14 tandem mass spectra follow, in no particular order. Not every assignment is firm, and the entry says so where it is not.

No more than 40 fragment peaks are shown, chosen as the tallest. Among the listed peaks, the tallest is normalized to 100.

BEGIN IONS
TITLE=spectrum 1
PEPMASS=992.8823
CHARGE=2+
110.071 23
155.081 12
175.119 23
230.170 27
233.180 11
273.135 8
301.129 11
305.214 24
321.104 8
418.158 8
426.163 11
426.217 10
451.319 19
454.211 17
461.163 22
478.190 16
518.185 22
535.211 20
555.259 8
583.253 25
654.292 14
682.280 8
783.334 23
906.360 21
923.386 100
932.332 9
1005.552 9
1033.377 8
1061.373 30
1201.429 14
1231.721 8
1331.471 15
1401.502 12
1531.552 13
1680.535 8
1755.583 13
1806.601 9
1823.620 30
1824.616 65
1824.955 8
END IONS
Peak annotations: 175.119 -> y_1 +R; 478.190 -> y_4 +PGC[+45.9877]; 535.211 -> y_5 +G; 682.280 -> y_6 +F; 923.386 -> y_9 +PGS; 1201.429 -> y_11 +C[+45.9877]E; 1401.502 -> y_13 +AE; 454.211 -> b_1 +[+304.2071]-C[+45.9877]; 583.253 -> b_2 +E; 654.292 -> b_3 +A; 783.334 -> b_4 +E; 932.332 -> b_5 +C[+45.9877]; 1061.373 -> b_6 +E; 461.163 -> y_4-NH3; 518.185 -> y_5-NH3; 906.360 -> y_9-NH3; 426.217 -> a_1; 555.259 -> a_2; 1033.377 -> a_6; 155.081 -> internal-PG; 305.214 -> whole tag
Best candidate: [+304.2071]-C[+45.9877]EAEC[+45.9877]EPGSFGPGC[+45.9877]R isolated at M+1
Match probability: 90%

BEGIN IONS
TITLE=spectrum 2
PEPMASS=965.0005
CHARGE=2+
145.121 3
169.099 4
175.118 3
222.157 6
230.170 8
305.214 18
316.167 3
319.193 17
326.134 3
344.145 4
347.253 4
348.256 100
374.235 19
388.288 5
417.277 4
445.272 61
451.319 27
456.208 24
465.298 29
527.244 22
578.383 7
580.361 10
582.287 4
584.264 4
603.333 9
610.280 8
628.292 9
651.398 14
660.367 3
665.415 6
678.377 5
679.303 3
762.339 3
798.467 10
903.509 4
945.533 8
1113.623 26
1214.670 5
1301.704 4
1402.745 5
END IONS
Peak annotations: 451.319 -> y_1 +K[+304.2071]; 580.361 -> y_2 +E; 651.398 -> y_3 +A; 798.467 -> y_4 +F; 945.533 -> y_5 +F; 1113.623 -> y_7 +PA; 1214.670 -> y_8 +T; 1301.704 -> y_9 +S; 1402.745 -> y_10 +T; 456.208 -> b_1 +[+304.2071]-C[+47.9847]; 527.244 -> b_2 +A; 628.292 -> b_3 +T; 610.280 -> b_3-H2O; 316.167 -> internal-PAF; 305.214 -> whole tag
Best candidate: [+304.2071]-C[+47.9847]ATSTPAFFAEK[+304.2071]
Match probability: 40%

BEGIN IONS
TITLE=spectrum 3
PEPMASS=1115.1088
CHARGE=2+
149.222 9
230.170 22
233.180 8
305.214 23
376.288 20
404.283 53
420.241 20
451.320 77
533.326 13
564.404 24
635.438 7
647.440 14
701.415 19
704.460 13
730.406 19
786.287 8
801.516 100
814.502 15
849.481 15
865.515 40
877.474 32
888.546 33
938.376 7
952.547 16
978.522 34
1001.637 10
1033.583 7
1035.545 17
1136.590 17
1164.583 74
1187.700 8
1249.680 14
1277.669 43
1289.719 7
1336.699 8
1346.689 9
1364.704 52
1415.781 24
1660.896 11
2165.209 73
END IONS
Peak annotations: 451.320 -> y_1 +K(tmtpro); 564.404 -> y_2 +I; 865.515 -> y_5 +P(ox)GM; 952.547 -> y_6 +S; 404.283 -> b_1 +(tmtpro)-V; 730.406 -> b_5; 877.474 -> b_6 +F; 978.522 -> b_7 +T; 1035.545 -> b_8 +G; 1164.583 -> b_9 +E; 1277.669 -> b_10 +I; 1364.704 -> b_11 +S; 1346.689 -> b_11-H2O; 376.288 -> a_1; 849.481 -> a_6; 1136.590 -> a_9; 1249.680 -> a_10; 1336.699 -> a_11; 305.214 -> whole tag
Best candidate: (tmtpro)-VTN(-nh3)GAFTGEISP(ox)GMIK(tmtpro)
Match probability: 60%
Could also be: (tmtpro)-VTN(-nh3)GAFTGEISPGM(ox)IK(tmtpro), probability 15%

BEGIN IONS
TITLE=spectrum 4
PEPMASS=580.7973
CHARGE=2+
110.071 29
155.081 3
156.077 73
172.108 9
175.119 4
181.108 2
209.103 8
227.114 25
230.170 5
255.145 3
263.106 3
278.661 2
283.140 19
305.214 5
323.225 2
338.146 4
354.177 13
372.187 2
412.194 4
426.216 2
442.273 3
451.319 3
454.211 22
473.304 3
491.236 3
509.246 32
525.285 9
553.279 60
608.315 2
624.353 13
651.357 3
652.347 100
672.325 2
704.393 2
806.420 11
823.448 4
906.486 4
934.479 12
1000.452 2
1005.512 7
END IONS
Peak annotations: 156.077 -> y_1 +H; 227.114 -> y_2 +A; 412.194 -> y_4 +GQ; 509.246 -> y_5 +P; 608.315 -> y_6 +V; 454.211 -> b_1 +[+304.2071]-C[+45.9877]; 553.279 -> b_2 +V; 652.347 -> b_3 +V; 806.420 -> b_5 +PG; 934.479 -> b_6 +Q; 1005.512 -> b_7 +A; 209.103 -> y_2-H2O; 338.146 -> y_3-NH3; 426.216 -> a_1; 525.285 -> a_2; 624.353 -> a_3; 906.486 -> a_6; 155.081 -> internal-PG; 283.140 -> internal-PGQ; 354.177 -> internal-PGQA; 110.071 -> Imm-H; 305.214 -> whole tag
Best candidate: [+304.2071]-C[+45.9877]VVPGQAH
Match probability: 90%

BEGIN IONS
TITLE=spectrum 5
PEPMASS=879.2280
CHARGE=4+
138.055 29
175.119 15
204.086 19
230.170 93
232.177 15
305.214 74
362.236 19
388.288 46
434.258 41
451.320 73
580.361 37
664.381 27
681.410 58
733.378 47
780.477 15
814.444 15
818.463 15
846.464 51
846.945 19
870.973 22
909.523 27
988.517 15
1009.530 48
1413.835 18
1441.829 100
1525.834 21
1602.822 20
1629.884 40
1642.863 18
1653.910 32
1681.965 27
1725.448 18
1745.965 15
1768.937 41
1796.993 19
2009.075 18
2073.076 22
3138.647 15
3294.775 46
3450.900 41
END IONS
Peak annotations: 451.320 -> y_1 +K(tmtpro); 580.361 -> y_2 +E; 681.410 -> y_3 +T; 780.477 -> y_4 +V; 909.523 -> y_5 +E; 1745.965 -> y_10; 434.258 -> b_1 +(tmtpro)-E; 733.378 -> b_4 +QGN; 846.464 -> b_5 +I; 1009.530 -> b_6 +Y; 1441.829 -> b_7 +K(tmtpro); 1653.910 -> b_9 +PN(deam); 664.381 -> y_3-NH3; 1681.965 -> y_10-CH4SO; 1413.835 -> a_7; 305.214 -> whole tag
Best candidate: (tmtpro)-EQGNIYK(tmtpro)PN(deam)NK(tmtpro)AM(ox)ADEVTEK(tmtpro) isolated at M+1
Match probability: 50%
Could also be: (tmtpro)-EQGNIYK(tmtpro)PNN(deam)K(tmtpro)AM(ox)ADEVTEK(tmtpro) isolated at M+1, probability 30%

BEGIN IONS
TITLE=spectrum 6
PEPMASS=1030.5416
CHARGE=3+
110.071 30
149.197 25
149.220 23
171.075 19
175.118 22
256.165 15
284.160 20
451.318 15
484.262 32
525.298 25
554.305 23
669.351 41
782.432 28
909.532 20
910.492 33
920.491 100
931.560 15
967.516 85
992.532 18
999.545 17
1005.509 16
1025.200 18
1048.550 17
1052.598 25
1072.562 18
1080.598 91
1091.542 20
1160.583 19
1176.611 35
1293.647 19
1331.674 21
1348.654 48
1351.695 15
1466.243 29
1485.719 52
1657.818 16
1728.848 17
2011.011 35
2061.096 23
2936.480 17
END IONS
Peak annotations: 175.118 -> y_1 +R; 554.305 -> y_6; 920.491 -> y_10; 1048.550 -> y_12 +GA; 1176.611 -> y_13 +Q; 1348.654 -> y_15 +GD; 1485.719 -> y_16 +H; 1005.509 -> y_22²⁺; 525.298 -> b_2 +(tmtpro)-GY; 669.351 -> b_4 +SG; 782.432 -> b_5 +L; 910.492 -> b_6 +Q; 967.516 -> b_7 +G; 1080.598 -> b_8 +L; 1052.598 -> a_8; 171.075 -> internal-P(ox)G; 284.160 -> internal-GLP(ox); 110.071 -> Imm-H
Best candidate: (tmtpro)-GYSGLQGLP(ox)GLAGLHGDQGAP(ox)GPVGPAGPR
Match probability: 35%

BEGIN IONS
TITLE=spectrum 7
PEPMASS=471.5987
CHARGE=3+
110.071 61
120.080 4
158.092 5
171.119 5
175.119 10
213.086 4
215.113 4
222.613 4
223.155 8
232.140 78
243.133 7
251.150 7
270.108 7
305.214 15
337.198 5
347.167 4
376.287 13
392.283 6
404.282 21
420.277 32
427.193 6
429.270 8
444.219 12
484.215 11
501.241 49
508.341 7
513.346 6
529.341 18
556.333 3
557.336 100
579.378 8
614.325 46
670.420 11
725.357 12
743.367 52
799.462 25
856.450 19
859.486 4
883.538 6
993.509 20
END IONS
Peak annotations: 175.119 -> y_1 +R; 232.140 -> y_2 +G; 347.167 -> y_3 +D; 444.219 -> y_4 +P; 222.613 -> y_4²⁺; 501.241 -> y_5 +G; 614.325 -> y_6 +I; 743.367 -> y_7 +E; 856.450 -> y_8 +I; 404.282 -> b_1 +(tmtpro)-V; 557.336 -> b_2 +H(ox); 670.420 -> b_3 +I; 799.462 -> b_4 +E; 158.092 -> y_1-NH3; 215.113 -> y_2-NH3; 427.193 -> y_4-NH3; 484.215 -> y_5-NH3; 725.357 -> y_7-H2O; 376.287 -> a_1; 529.341 -> a_2; 213.086 -> internal-PD; 243.133 -> internal-IE; 270.108 -> internal-GPD; 110.071 -> Imm-H; 305.214 -> whole tag
Best candidate: (tmtpro)-VH(ox)IEIGPDGR
Match probability: 60%

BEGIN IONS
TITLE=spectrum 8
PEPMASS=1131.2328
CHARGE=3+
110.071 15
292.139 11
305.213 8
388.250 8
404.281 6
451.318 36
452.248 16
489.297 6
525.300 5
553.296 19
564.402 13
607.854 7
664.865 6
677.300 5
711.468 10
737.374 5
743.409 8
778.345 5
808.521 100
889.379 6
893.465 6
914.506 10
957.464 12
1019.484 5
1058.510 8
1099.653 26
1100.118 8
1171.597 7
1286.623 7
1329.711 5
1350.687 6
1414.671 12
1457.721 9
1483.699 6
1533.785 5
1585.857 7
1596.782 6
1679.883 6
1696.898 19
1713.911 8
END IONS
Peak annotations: 451.318 -> y_1 +K[+304.2071]; 564.402 -> y_2 +I; 711.468 -> y_3 +F; 808.521 -> y_4 +P; 1099.653 -> y_7 +PGH; 664.865 -> y_9²⁺ +DN; 1585.857 -> y_12 +TGV; 1713.911 -> y_13 +Q; 452.248 -> b_1 +[+304.2071]-M[+15.9949]; 553.296 -> b_2 +T; 737.374 -> b_4 +PS; 957.464 -> b_6 +GY; 1058.510 -> b_7 +T; 1171.597 -> b_8 +L; 1286.623 -> b_9 +D; 1414.671 -> b_10 +Q; 1696.898 -> y_13-NH3; 489.297 -> b_2-CH4SO; 893.465 -> b_6-CH4SO; 1350.687 -> b_10-CH4SO; 525.300 -> a_2; 292.139 -> internal-PGH; 110.071 -> Imm-H; 305.213 -> whole tag
Best candidate: [+304.2071]-M[+15.9949]TPSGYTLDQC[+45.9877]IQTGVDNPGHPFIK[+304.2071] isolated at M+2
Match probability: 90%

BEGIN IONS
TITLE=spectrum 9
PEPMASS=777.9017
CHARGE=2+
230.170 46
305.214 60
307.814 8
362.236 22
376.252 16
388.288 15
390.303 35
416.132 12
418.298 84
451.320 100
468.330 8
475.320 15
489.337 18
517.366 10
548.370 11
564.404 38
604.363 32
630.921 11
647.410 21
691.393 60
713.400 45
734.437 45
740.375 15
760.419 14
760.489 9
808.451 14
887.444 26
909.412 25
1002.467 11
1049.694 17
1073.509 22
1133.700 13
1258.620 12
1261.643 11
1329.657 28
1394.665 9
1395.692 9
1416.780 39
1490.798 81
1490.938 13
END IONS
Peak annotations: 451.320 -> y_1 +K[+304.2071]; 564.404 -> y_2 +L; 713.400 -> y_3 +C[+45.9877]; 362.236 -> b_1 +[+304.2071]-G; 475.320 -> b_2 +L; 691.393 -> b_4 +TD; 548.370 -> a_3; 305.214 -> whole tag
Best candidate: [+304.2071]-GLTDC[+45.9877]C[+45.9877]LK[+304.2071] isolated at M+2
Match probability: 75%

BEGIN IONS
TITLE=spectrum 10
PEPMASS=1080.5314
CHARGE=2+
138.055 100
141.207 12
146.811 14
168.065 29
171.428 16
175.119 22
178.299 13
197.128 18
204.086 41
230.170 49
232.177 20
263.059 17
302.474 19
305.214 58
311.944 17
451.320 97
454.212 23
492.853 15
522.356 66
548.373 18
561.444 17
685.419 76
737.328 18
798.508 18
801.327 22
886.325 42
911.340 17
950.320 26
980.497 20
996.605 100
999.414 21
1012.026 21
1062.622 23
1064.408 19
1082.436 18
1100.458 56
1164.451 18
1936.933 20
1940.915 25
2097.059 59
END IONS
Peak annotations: 451.320 -> y_1 +K[+304.2071]; 522.356 -> y_2 +A; 685.419 -> y_3 +Y; 798.508 -> y_4 +I; 996.605 -> y_6 +PT; 454.212 -> b_1 +[+304.2071]-C[+45.9877]; 801.327 -> b_4 +M[+15.9949]AE; 950.320 -> b_5 +C[+45.9877]; 1164.451 -> b_7 +LT; 737.328 -> b_4-CH4SO; 886.325 -> b_5-CH4SO; 999.414 -> b_6-CH4SO; 1100.458 -> b_7-CH4SO; 305.214 -> whole tag
Best candidate: [+304.2071]-C[+45.9877]M[+15.9949]AEC[+45.9877]LTPTIYAK[+304.2071]
Match probability: 90%

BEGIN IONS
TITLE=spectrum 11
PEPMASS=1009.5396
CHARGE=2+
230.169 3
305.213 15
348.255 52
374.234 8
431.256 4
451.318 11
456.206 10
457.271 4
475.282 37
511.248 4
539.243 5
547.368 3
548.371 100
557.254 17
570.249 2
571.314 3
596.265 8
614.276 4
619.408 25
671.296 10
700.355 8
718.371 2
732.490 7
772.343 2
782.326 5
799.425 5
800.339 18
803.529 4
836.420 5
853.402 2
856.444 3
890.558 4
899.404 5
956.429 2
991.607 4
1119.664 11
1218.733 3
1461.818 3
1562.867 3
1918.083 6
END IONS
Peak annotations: 451.318 -> y_1 +K[+304.2071]; 548.371 -> y_2 +P; 619.408 -> y_3 +A; 732.490 -> y_4 +L; 803.529 -> y_5 +A; 890.558 -> y_6 +S; 991.607 -> y_7 +T; 1119.664 -> y_9 +GA; 1218.733 -> y_10 +V; 1461.818 -> y_13 +GGE; 1562.867 -> y_14 +T; 456.206 -> b_1 +[+304.2071]-C[+47.9847]; 557.254 -> b_2 +T; 614.276 -> b_3 +G; 671.296 -> b_4 +G; 800.339 -> b_5 +E; 899.404 -> b_6 +V; 956.429 -> b_7 +G; 539.243 -> b_2-H2O; 596.265 -> b_3-H2O; 782.326 -> b_5-H2O; 772.343 -> a_5; 305.213 -> whole tag
Best candidate: [+304.2071]-C[+47.9847]TGGEVGATSALAPK[+304.2071]
Match probability: 40%

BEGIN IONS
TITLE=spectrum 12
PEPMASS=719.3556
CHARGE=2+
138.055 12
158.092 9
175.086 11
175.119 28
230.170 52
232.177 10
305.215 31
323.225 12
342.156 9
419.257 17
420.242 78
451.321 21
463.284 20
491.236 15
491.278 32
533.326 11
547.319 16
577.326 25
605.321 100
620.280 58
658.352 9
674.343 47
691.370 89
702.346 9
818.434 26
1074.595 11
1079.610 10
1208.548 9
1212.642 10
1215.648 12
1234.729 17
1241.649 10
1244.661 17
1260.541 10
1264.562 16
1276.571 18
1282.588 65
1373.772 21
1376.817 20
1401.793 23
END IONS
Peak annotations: 175.119 -> y_1 +R; 491.236 -> y_3 +NW(ox); 620.280 -> y_4 +E; 419.257 -> b_1 +(tmtpro)-N; 547.319 -> b_2 +Q; 818.434 -> b_5 +VGD; 158.092 -> y_1-NH3; 305.215 -> whole tag
Best candidate: (tmtpro)-NQVGDENW(ox)R
Match probability: 75%

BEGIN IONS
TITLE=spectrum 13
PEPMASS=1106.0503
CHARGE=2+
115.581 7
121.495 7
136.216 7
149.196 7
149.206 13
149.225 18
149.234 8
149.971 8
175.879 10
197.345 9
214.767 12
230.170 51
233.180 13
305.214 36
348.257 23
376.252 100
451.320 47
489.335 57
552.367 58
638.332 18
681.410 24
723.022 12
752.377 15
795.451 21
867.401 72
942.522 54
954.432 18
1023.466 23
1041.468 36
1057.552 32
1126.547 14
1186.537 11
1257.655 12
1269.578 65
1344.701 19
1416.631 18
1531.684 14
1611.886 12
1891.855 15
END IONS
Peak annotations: 451.320 -> y_1 +K[+304.2071]; 552.367 -> y_2 +T; 681.410 -> y_3 +E; 795.451 -> y_4 +N; 942.522 -> y_5 +F; 1057.552 -> y_6 +D; 1257.655 -> y_8 +SL; 1344.701 -> y_9 +S; 376.252 -> b_1 +[+304.2071]-A; 489.335 -> b_2 +L; 638.332 -> b_3 +C[+45.9877]; 752.377 -> b_4 +N; 867.401 -> b_5 +D; 954.432 -> b_6 +S; 1041.468 -> b_7 +S; 1269.578 -> b_9 +LD; 348.257 -> a_1; 305.214 -> whole tag
Best candidate: [+304.2071]-ALC[+45.9877]NDSSLDFNETK[+304.2071]
Match probability: 90%

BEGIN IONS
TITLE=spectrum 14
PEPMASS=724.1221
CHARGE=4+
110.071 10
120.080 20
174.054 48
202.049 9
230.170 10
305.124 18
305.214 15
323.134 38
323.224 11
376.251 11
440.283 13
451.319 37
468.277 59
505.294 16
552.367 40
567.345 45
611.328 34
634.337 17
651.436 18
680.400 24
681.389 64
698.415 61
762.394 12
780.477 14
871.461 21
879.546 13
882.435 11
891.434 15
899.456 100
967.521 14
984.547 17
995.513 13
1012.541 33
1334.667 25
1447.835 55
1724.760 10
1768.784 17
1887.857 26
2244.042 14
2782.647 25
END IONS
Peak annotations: 451.319 -> y_1 +K(tmtpro); 552.367 -> y_2 +T; 651.436 -> y_3 +V; 780.477 -> y_4 +E; 879.546 -> y_5 +V; 376.251 -> b_1 +(tmtpro)-A; 505.294 -> b_2 +E; 634.337 -> b_3 +E; 762.394 -> b_4 +Q; 891.434 -> b_5 +E; 1768.784 -> b_13; 120.080 -> Imm-F; 305.214 -> whole tag
Best candidate: (tmtpro)-AEEQEPELTSTPNFVVEVTK(tmtpro) plus a calcium ion in place of two protons (+37.947 Da), site not determined
Match probability: 90%

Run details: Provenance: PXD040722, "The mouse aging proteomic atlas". The sample comes from Mus musculus. Peptides were generated by digestion with trypsin. Tandem mass spectra were obtained on Orbitrap Fusion Lumos.